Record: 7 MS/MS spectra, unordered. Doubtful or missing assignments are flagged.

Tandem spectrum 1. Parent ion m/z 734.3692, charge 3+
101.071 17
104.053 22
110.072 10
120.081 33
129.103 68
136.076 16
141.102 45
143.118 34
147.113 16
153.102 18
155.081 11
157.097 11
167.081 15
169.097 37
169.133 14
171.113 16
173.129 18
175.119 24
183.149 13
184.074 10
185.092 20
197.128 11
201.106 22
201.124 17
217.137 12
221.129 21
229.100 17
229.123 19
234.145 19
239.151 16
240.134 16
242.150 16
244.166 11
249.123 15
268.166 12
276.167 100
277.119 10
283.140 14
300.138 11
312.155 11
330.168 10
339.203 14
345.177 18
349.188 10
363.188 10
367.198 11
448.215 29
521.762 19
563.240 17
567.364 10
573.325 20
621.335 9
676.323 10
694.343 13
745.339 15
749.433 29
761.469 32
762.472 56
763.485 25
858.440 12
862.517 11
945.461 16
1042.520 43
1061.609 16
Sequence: KPGQPVAAIAGAPSIS[Phospho]IDGDTR, 0.95
Fragment annotation:
276.167	y2
1042.520	y10-H3PO4
749.433	b8
448.215	y4
175.119	y1
521.762	y10-H3PO4++
563.240	y5
101.071	immonium Q
1061.609	b12
242.150	VAA internal
945.461	y9-H3PO4
745.339	y7-H3PO4
339.203	PVAA internal
283.140	PGQ internal
268.166	PVA internal
858.440	y8-H3PO4
862.517	b9
676.323	y6

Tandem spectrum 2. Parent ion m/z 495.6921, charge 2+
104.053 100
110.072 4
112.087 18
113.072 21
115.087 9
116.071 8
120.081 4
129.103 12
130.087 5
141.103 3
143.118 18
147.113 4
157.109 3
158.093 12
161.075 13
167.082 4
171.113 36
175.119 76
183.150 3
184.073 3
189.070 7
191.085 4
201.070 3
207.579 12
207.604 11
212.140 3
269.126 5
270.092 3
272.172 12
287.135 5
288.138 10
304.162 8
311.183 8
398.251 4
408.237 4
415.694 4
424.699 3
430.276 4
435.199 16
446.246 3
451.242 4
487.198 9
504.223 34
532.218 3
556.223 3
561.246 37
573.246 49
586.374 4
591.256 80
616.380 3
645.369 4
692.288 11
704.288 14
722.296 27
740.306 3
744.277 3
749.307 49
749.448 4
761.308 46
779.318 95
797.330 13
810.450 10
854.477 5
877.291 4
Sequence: LGMSS[Phospho]MER, 0.90; alternatively LGMS[Phospho]SMER, 0.05
Localization is not certain.
Fragment annotation (top candidate):
104.053	immonium M
779.318	y7-H3PO4
591.256	y5-H3PO4
175.119	y1
171.113	b2
504.223	y4-H3PO4
722.296	y6-H3PO4
112.087	immonium R-NH3
143.118	a2
435.199	y3
161.075	GM-CO internal
158.093	y1-NH3
304.162	y2
189.070	GM internal
287.135	y2-NH3
877.291	y7
157.109	y1-H2O

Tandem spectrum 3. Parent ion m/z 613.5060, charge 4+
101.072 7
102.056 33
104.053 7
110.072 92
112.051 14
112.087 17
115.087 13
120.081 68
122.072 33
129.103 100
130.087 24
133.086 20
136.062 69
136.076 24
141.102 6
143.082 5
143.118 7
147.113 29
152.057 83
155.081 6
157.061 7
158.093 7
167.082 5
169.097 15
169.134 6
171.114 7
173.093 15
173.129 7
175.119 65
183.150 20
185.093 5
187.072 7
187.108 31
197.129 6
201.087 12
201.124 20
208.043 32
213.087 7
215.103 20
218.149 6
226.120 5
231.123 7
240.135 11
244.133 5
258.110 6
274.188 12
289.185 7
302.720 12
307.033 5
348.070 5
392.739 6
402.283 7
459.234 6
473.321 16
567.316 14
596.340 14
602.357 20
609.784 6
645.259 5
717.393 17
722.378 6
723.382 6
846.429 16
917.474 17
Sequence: KHHAESSSS[Phospho]SDDGEAEDEAKVR, 0.20; alternatively KHHAESSS[Phospho]SSDDGEAEDEAKVR, 0.20; alternatively KHHAESSSSS[Phospho]DDGEAEDEAKVR, 0.20; alternatively KHHAESS[Phospho]SSSDDGEAEDEAKVR, 0.15
Localization is not certain.
Fragment annotation (top candidate):
110.072	immonium H
175.119	y1
102.056	immonium E
602.357	y5
917.474	y8
717.393	y6
112.087	immonium R-NH3
846.429	y7
473.321	y4
274.188	y2
158.093	y1-NH3
402.283	y3
258.110	GEA internal
459.234	y8++
609.784	y11++

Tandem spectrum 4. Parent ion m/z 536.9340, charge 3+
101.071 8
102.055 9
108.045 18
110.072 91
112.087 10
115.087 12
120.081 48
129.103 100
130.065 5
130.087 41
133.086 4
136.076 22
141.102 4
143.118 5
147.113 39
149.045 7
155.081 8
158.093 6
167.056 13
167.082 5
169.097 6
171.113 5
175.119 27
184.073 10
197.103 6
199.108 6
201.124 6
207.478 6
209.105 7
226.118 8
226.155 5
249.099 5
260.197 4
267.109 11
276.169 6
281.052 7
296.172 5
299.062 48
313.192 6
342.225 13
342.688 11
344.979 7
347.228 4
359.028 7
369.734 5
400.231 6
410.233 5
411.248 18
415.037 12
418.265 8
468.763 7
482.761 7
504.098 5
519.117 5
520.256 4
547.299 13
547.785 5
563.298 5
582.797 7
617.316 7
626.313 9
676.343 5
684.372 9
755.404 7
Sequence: GRKS[Phospho]PTFAHEASLK, 0.90; alternatively GRKSPT[Phospho]FAHEASLK, 0.05
Localization is not certain.
Fragment annotation (top candidate):
129.103	y1-H2O
110.072	immonium H
120.081	immonium F
130.087	y1-NH3
147.113	y1
411.248	b4-H3PO4
342.225	b3
342.688	y6++
267.109	HE internal
112.087	immonium R-NH3
102.055	immonium E
626.313	b12-H3PO4++
684.372	y6
418.265	y4
482.761	b9-H3PO4++
755.404	y7
209.105	AH internal
582.797	b11-H3PO4++
201.124	y4-NH3++
197.103	b2-NH3
199.108	PT internal
171.113	PT-CO internal
249.099	HE-H2O internal
260.197	y2
347.228	y3

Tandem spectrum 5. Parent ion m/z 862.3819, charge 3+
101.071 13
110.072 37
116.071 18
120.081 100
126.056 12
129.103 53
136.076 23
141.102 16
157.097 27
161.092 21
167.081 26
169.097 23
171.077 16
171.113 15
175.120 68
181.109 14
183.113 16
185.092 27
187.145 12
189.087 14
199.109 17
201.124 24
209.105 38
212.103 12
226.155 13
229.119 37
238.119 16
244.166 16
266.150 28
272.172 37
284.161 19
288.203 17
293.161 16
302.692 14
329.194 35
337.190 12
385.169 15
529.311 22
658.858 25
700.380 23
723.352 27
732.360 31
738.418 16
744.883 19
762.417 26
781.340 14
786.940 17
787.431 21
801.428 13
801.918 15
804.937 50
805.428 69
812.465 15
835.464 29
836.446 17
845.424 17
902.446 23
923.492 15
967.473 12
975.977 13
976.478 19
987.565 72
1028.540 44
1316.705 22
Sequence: TSGGSFFNSNPNRSSTS[Phospho]TFPGTVR, 0.40; alternatively TSGGSFFNSNPNRSSTST[Phospho]FPGTVR, 0.20; alternatively TSGGSFFNSNPNRSST[Phospho]STFPGTVR, 0.10; alternatively TSGGSFFNSNPNRSS[Phospho]TSTFPGTVR, 0.10
Localization is not certain.
Fragment annotation (top candidate):
120.081	immonium F
175.120	y1
902.446	y17-H3PO4++
529.311	y5
161.092	a2
976.478	y18-H3PO4++ isotope
744.883	y14-H3PO4++
845.424	y16-H3PO4++
171.077	b2-H2O
801.918	y15-H3PO4++
189.087	b2
975.977	y18-H3PO4++

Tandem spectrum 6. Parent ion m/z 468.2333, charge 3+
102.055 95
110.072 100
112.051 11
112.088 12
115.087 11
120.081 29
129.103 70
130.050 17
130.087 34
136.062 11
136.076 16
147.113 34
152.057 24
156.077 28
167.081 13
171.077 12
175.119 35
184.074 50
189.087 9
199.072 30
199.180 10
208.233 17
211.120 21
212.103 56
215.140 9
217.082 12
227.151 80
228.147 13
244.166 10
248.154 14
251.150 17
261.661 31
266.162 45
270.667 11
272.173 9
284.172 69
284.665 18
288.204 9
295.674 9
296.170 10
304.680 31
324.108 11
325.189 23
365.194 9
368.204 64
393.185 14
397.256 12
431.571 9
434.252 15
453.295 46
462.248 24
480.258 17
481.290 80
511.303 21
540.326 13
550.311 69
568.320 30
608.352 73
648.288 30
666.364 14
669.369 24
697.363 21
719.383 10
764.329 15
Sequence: ARAS[Phospho]LSEPNIHK, 0.98
Fragment annotation:
110.072	immonium H
102.055	immonium E
481.290	b5-H3PO4
608.352	y5
129.103	y1-H2O
284.172	y2
368.204	b4-H3PO4
266.162	y2-H2O
147.113	y1
130.087	y1-NH3
304.680	y5++
568.320	b6-H3PO4
648.288	b6-H2O
462.248	PNIH internal
325.189	PNI internal
511.303	y4
211.120	b2-NH3
697.363	b7-H3PO4
284.665	b6-H3PO4++
228.147	b2
397.256	y3
112.088	immonium R-NH3
719.383	y6-H2O
296.170	y5-NH3++
365.194	NIH internal

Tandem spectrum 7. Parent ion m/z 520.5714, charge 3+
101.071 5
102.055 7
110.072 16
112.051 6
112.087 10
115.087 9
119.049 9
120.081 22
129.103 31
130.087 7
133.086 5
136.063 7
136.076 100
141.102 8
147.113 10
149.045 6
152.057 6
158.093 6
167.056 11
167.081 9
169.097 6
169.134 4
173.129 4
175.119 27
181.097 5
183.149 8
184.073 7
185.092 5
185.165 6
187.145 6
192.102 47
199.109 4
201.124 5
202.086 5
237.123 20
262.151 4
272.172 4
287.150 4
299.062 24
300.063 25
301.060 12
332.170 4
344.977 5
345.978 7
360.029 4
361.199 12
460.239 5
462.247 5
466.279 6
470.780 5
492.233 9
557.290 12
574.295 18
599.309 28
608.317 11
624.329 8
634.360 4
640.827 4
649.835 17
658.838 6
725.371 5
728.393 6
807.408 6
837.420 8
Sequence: YTGFRPPS[Phospho]PTNSR, 0.95
Fragment annotation:
136.076	immonium Y
599.309	y11-H3PO4++
175.119	y1
120.081	immonium F
237.123	a2
574.295	y5
649.835	y12-H3PO4++
361.199	GFR internal
112.087	immonium R-NH3
837.420	y8-H3PO4
158.093	y1-NH3
462.247	TGFR internal
262.151	y2

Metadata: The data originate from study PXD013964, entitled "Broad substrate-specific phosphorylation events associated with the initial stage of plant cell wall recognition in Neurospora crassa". Origin (species): Neurospora crassa. The peptides result from digestion with trypsin. The data come from Q Exactive.